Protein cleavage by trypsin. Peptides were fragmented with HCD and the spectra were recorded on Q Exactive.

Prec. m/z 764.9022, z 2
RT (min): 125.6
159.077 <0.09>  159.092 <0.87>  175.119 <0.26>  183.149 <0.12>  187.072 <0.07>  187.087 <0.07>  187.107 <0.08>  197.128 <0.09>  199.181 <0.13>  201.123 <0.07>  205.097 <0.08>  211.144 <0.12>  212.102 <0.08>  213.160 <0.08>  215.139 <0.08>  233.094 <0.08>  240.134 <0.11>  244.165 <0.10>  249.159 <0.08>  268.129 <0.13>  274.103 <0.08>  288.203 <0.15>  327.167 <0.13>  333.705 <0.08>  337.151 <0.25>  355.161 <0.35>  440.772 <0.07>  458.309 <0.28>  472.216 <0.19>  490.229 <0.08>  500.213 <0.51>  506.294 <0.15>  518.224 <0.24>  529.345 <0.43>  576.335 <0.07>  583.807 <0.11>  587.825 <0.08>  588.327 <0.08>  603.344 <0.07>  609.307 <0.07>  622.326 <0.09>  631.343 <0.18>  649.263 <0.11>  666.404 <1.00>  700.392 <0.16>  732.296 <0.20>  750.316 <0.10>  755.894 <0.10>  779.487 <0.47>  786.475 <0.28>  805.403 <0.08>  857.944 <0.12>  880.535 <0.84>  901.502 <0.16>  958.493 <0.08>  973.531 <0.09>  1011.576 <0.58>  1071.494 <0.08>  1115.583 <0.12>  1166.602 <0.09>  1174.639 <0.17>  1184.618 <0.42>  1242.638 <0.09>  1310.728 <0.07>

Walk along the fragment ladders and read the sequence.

The neutral mass calculated from the precursor m/z 764.9022 and charge 2+ is 1527.790 Da.

y ladder as read from the C-terminus, with water plus a proton (19.018) as the base:
y1 175.119: +156.101 = R
y2 288.203: +113.084 = L/I
y4 458.309: +170.106 = a gap that fits A + V, or G + L/I (order open)
y5 529.345: +71.036 = A
y6 666.404: +137.059 = H
y7 779.487: +113.083 = L/I
y8 880.535: +101.048 = T
y9 1011.576: +131.041 = M
y10 1174.639: +163.063 = Y
The whole peptide (MH+) lies 354.16 above the last y ion, matching residues not identified by this step

b ladder, read from the N-terminal end, beginning with a proton (1.007):
b 268.129: +267.122 = residues not identified by this step
b 355.161: +87.032 = S
b 518.224: +163.063 = Y
b 649.263: +131.039 = M
b 750.316: +101.053 = T
b 1071.494: +321.178 = residues not identified by this step

The steps fix (267.122 Da)SYMTLHA(170.106 Da)LR, where a mass stands for residues that they leave open. L stands for leucine or isoleucine, which have the same mass.

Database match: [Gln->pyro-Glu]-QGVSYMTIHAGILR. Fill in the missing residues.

The gap of 267.122 is [Gln->pyro-Glu]-QGV, calculated 267.122.
The gap of 170.106 is GI, calculated 170.106.
Peptide mass: 1527.787 Da (calculated).

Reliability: firm, 99%
Ion assignments:
* 175.119 = y1
* 187.107 = internal VS
* 197.128 = internal TI-H2O
* 215.139 = internal TI
* 233.094 = internal MT
* 240.134 = a3
* 268.129 = b3
* 288.203 = y2
* 327.167 = a4
* 337.151 = b4-H2O
* 355.161 = b4
* 440.772 = y8++
* 458.309 = y4
* 490.229 = a5
* 500.213 = b5-H2O
* 506.294 = y9++
* 518.224 = b5
* 529.345 = y5
* 587.825 = y10++
* 588.327 = y10++ iso1
* 631.343 = y11++
* 649.263 = b6
* 666.404 = y6
* 732.296 = b7-H2O
* 750.316 = b7
* 755.894 = p-H2O++
* 779.487 = y7
* 880.535 = y8
* 1011.576 = y9
* 1071.494 = b10
* 1174.639 = y10